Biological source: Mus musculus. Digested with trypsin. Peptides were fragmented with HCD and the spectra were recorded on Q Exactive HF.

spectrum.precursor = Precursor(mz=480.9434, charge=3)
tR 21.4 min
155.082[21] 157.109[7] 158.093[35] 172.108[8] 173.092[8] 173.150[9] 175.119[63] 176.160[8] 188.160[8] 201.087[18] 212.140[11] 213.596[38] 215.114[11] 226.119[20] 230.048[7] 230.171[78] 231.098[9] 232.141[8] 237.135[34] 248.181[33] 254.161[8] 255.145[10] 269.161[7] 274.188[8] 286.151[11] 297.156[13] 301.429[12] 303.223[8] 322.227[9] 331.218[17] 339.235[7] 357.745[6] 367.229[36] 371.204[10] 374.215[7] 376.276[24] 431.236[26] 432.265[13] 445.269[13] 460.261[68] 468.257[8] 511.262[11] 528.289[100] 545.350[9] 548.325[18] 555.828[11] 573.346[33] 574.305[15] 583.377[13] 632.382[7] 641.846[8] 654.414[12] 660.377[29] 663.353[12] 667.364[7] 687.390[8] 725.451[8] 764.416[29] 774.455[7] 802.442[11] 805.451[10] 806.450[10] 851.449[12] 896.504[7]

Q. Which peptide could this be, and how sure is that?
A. (tmt)-TELSPRPGAAGR (prob. 99%)

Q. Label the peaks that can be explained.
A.
155.082 int PG
157.109 y1-H2O
158.093 y1-NH3
175.119 y1
215.114 y2-NH3
226.119 int PGA
230.171 cleaved tag
232.141 y2
254.161 int PR
286.151 y3-NH3
297.156 int PGAA
303.223 a1
331.218 b1
374.215 y4
431.236 y5
432.265 a2
460.261 b2
511.262 y6-NH3
528.289 y6
545.350 a3
573.346 b3
632.382 a4
660.377 b4
667.364 y7-NH3
764.416 y8-NH3
851.449 y9-NH3
896.504 b6-NH3

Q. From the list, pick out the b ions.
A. b1, b2, b3 and b4.